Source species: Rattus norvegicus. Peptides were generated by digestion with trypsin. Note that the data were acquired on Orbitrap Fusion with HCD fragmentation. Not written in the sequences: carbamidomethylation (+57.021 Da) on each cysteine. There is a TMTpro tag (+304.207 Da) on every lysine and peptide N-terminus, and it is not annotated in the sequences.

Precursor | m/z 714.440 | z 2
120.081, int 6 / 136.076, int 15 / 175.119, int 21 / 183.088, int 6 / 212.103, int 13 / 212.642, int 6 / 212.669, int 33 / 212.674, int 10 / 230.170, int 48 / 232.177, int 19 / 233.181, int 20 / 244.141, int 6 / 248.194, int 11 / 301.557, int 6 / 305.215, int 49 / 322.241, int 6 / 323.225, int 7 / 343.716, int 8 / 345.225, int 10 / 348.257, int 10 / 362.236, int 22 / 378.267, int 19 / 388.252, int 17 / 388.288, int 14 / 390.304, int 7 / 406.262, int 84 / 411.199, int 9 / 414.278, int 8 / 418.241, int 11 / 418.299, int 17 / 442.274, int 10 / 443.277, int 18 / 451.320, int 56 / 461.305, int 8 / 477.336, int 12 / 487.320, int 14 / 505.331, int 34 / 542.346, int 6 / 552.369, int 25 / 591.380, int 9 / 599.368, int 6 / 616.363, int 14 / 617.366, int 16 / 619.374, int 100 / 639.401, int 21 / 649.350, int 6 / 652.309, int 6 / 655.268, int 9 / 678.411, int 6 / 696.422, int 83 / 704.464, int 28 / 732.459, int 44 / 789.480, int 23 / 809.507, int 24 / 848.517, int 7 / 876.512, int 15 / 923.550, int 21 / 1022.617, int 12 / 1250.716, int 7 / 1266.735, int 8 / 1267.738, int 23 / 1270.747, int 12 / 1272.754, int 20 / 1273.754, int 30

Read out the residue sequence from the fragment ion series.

Precursor m/z 714.440, charge 2+, neutral mass 1426.865 Da.

Take water plus a proton (19.018) as the start and read the y series from the C-terminus:
y1 451.320: +432.302 = K(+304.21)
y2 552.369: +101.049 = T
y3 639.401: +87.032 = S
y4 696.422: +57.021 = G
y5 809.507: +113.085 = L/I
y6 923.550: +114.043 = N
y7 1022.617: +99.067 = V
The gap from the last y ion to the whole peptide (MH+) is 405.26, which corresponds to T with the terminal +304.21

b ladder, starting at 1.007 for a proton, read from the N-terminus:
b1 406.262: +405.255 = T with the terminal +304.21
b2 505.331: +99.069 = V
b3 619.374: +114.043 = N
b4 732.459: +113.085 = L/I
b5 789.480: +57.021 = G
b6 876.512: +87.032 = S
From the final b ion to the whole peptide (MH+ minus water): 533.35 = a mass that would fit K(+304.21) + T

Record: peptide TVNIGSTK, matched; mass 1426.864 Da, calculated. The steps do not tell L from I, so the letters chosen there are not shown by the ladders.

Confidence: confident, 99%
Ions assigned: 305.215 (whole tag), 378.267 (a1), 406.262 (b1), 451.320 (y1), 477.336 (a2), 487.320 (b2-H2O), 505.331 (b2), 552.369 (y2), 591.380 (a3), 619.374 (b3), 639.401 (y3), 678.411 (y4-H2O), 696.422 (y4), 704.464 (a4), 732.459 (b4), 789.480 (b5), 809.507 (y5), 848.517 (a6), 876.512 (b6), 923.550 (y6), 1022.617 (y7)